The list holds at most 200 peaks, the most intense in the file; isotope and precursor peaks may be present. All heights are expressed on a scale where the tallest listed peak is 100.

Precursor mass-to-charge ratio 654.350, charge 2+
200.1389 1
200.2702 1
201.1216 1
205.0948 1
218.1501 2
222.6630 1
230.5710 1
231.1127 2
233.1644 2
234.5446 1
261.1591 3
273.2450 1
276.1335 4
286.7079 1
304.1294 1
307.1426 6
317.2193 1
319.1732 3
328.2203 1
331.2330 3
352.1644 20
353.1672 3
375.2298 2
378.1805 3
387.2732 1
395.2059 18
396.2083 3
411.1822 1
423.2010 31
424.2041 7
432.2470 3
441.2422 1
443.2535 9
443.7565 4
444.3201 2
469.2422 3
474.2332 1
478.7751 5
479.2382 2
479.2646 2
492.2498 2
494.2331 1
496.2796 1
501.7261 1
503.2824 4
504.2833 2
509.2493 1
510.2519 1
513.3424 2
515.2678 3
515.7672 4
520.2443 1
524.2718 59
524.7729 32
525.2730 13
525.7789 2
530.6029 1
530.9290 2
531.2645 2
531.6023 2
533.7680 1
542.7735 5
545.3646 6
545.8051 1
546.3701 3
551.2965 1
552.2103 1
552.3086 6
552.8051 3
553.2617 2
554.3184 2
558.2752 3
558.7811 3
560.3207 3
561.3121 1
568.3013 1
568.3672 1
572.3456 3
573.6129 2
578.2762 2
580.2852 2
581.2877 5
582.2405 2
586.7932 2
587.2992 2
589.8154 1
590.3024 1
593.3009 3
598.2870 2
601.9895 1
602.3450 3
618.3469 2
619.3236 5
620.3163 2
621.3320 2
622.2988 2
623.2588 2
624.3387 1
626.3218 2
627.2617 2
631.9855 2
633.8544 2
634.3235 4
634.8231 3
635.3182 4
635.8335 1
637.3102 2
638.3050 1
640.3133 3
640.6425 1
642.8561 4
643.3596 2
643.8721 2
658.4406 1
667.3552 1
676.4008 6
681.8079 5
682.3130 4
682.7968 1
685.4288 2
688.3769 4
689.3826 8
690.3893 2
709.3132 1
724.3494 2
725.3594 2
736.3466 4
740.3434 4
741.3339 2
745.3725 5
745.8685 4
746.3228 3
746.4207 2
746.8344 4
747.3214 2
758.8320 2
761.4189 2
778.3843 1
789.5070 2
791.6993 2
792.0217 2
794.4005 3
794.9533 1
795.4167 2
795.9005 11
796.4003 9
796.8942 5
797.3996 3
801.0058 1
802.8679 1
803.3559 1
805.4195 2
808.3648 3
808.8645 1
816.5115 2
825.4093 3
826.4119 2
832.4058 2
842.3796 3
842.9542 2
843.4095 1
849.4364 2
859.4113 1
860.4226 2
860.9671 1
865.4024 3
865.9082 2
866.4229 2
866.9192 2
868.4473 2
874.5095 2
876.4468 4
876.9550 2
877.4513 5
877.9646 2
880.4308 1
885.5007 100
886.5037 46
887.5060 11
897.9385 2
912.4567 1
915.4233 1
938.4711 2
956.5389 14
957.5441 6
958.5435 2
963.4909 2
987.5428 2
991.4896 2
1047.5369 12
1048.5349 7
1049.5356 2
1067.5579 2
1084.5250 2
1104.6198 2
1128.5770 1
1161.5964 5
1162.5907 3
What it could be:
#1 FGFAPVSVADAVK - confident
Modified residues: none
Elemental formula: C62H94N14O17
Share of listed intensity explained: 41%
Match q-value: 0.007
Specificity: one end was not made by the enzyme
Order not shown by the fragments: F1-G2, P5-V6, A11-V12
Peaks accounted for: 205.0948 (b2); 276.1335 (GFA internal); 317.2193 (y3); 352.1644 (b3); 353.1672 (b3+i); 395.2059 (a4); 396.2083 (a4+i); 423.2010 (b4); 424.2041 (b4+i); 432.2470 (y4); 443.2535 (y9^2); 443.7565 (y9^2+i); 478.7751 (y10^2); 503.2824 (y5); 504.2833 (y5+i); 552.3086 (y11^2); 552.8051 (y11^2+i); 602.3450 (y6); 619.3236 (b6); 689.3826 (y7); 690.3893 (y7+i); 805.4195 (b8); 876.4468 (b9); 885.5007 (y9); 886.5037 (y9+i); 887.5060 (y9+2i); 956.5389 (y10); 957.5441 (y10+i); 958.5435 (y10+2i); 963.4909 (a10); 991.4896 (b10); 1161.5964 (b12); 1162.5907 (b12+i)

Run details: Protease for the digest: trypsin. Fragment spectra were generated by CID and measured on LTQ Orbitrap Velos.